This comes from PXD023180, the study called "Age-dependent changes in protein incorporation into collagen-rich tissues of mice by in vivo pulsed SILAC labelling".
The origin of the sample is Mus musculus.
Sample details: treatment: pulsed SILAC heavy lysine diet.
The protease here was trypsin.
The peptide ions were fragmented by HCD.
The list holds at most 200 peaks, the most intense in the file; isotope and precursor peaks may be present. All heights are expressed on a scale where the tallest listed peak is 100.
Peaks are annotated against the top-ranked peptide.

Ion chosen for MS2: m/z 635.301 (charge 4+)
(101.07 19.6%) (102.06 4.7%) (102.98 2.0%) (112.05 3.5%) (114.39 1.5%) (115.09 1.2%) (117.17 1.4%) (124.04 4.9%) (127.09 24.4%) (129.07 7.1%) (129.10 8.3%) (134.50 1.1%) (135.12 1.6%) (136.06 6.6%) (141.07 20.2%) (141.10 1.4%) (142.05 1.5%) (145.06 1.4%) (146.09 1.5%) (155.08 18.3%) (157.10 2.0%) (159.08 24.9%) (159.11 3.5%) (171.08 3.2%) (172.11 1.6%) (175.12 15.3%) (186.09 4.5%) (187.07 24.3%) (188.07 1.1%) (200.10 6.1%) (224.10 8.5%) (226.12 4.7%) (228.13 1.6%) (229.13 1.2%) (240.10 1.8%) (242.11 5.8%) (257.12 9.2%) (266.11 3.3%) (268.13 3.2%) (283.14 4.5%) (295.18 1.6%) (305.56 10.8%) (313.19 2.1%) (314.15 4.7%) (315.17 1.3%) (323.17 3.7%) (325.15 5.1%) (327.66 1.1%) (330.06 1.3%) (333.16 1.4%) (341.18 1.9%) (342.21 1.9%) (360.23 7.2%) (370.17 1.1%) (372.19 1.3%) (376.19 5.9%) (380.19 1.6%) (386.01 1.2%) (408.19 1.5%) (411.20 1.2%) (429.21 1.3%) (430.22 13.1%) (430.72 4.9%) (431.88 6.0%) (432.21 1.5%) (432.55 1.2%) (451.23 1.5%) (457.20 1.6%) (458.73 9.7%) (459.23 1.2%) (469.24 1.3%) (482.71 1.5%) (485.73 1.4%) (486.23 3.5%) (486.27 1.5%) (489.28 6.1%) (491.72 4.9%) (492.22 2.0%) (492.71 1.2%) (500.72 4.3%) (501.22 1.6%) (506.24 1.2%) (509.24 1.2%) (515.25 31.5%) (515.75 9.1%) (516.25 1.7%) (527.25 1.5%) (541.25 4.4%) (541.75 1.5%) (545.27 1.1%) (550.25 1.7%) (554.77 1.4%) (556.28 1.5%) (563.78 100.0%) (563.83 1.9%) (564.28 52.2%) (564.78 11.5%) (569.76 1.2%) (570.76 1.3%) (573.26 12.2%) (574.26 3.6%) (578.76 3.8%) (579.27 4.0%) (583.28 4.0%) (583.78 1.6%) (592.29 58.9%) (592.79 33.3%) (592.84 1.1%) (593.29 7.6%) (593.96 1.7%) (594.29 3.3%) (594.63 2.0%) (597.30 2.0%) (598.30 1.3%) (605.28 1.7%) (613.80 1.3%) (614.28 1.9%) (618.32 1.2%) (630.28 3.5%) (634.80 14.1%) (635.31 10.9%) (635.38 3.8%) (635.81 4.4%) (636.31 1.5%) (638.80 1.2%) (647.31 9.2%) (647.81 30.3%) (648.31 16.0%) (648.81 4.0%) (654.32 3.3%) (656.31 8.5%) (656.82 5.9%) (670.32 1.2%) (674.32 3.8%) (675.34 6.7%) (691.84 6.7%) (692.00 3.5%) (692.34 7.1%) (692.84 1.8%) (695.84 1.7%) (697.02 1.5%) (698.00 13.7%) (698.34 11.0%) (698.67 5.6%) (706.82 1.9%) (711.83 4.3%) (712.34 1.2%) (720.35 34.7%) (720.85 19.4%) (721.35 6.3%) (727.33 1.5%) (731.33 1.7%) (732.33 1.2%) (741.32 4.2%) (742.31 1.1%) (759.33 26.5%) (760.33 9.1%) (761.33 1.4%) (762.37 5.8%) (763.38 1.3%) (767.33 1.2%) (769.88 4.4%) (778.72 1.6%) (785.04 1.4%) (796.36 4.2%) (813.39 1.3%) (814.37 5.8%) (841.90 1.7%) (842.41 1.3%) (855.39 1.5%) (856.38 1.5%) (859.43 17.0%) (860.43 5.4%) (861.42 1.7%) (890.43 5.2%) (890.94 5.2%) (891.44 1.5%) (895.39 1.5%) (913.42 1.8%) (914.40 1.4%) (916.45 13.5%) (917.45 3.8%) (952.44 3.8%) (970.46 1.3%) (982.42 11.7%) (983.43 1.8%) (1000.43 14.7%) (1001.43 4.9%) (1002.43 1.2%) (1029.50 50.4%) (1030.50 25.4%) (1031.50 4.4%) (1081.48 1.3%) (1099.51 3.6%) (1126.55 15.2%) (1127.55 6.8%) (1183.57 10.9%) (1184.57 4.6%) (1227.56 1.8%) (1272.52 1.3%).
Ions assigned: 175.12: y1 +R, 360.23: y3 +GK, 489.28: y4 +E, 618.32: y5 +E, 675.34: y6 +G, 762.37: y7 +S, 859.43: y8 +P, 430.22: y8++, 916.45: y9 +G, 458.73: y9++, 1029.50: y10 +P[Oxidation], 515.25: y10++, 1126.55: y11 +P, 563.78: y11++, 376.19: y11+++, 1183.57: y12 +G, 592.29: y12++, 656.31: y13++ +Q, 691.84: y14++ +A, 720.35: y15++ +G, 769.88: y16++ +V, 813.39: y17++ +S, 841.90: y18++ +G, 890.43: y19++ +P, 593.96: y19+++, 187.07: b2 +GE, 573.26: b6, 630.28: b7 +G, 759.33: b8 +E, 457.20: b10++ +PG, 1000.43: b11 +S, 500.72: b11++, 1099.51: b12 +V, 550.25: b12++, 578.76: b13++ +G, 1227.56: b14 +A, 614.28: b14++, 706.82: b16++ +QG, 172.11: y3-NH3++, 506.24: y10-H2O++, 554.77: y11-H2O++, 583.28: y12-H2O++, 647.31: y13-H2O++, 647.81: y13-NH3++, 711.83: y15-NH3++, 741.32: b8-H2O, 742.31: b8-NH3, 895.39: b10-H2O, 982.42: b11-H2O, 491.72: b11-H2O++, 1081.48: b12-H2O, 541.25: b12-H2O++, 569.76: b13-H2O++, 605.28: b14-H2O++, 159.08: a2, 545.27: a6, 731.33: a8, 127.09: internal PG-CO, 129.07: internal GA, 129.10: internal VG-CO, 145.06: internal SG, 155.08: internal PG, 157.10: internal VG, 171.08: internal P[Oxidation]G, 186.09: internal QG, 200.10: internal AQ, 224.10: internal PGS-H2O, 228.13: internal VGA, 242.11: internal PGS, 257.12: internal GAQ, 268.13: internal GPP[Oxidation], 283.14: internal QGP, 314.15: internal GAQG, 315.17: internal KGE, 325.15: internal GPP[Oxidation]G, 341.18: internal PGSV, 429.21: internal NKGE, 469.24: internal PGSVGA, 101.07: immonium Q, 102.06: immonium E, 188.07: b2 isotope, 430.72: y8++ isotope, 459.23: y9++ isotope, 492.22: b11-H2O++ isotope, 492.71: b11-H2O++ 2nd isotope, 501.22: b11++ isotope, 515.75: y10++ isotope, 516.25: y10++ 2nd isotope, 541.75: b12-H2O++ isotope, 564.28: y11++ isotope, 564.78: y11++ 2nd isotope, 574.26: b6 isotope, 579.27: b13++ isotope, 583.78: y12-H2O++ isotope, 592.79: y12++ isotope, 593.29: y12++ 2nd isotope, 594.29: y19+++ isotope, 594.63: y19+++ 2nd isotope, 648.31: y13-NH3++ isotope, 648.81: y13-NH3++ 2nd isotope, 656.82: y13++ isotope, 692.34: y14++ isotope, 692.84: y14++ 2nd isotope, 712.34: y15-NH3++ isotope, 720.85: y15++ isotope, 721.35: y15++ 2nd isotope, 732.33: a8 isotope, 760.33: b8 isotope, 761.33: b8 2nd isotope, 763.38: y7 isotope, 842.41: y18++ isotope, 860.43: y8 isotope, 890.94: y19++ isotope, 891.44: y19++ 2nd isotope, 917.45: y9 isotope, 983.43: b11-H2O isotope, 1001.43: b11 isotope, 1030.50: y10 isotope, 1031.50: y10 2nd isotope, 1127.55: y11 isotope, 1184.57: y12 isotope
Ranking:
* GESGNKGEPGSVGAQGPP[Oxidation]GPSGEEGKR, 90%
Modified residues: oxidation on P18
Calculated mass: 2537.1742 Da
Explained intensity: 82%
Bonds covered: 21 of 26
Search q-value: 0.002
Source protein: Collagen alpha-2(I) chain (Col1a2, Q01149)
Protein positions: 361-387
Observed mass: 2537.175 Da
Stretches of unproven order: G1-E2, S3-K6, G25-K26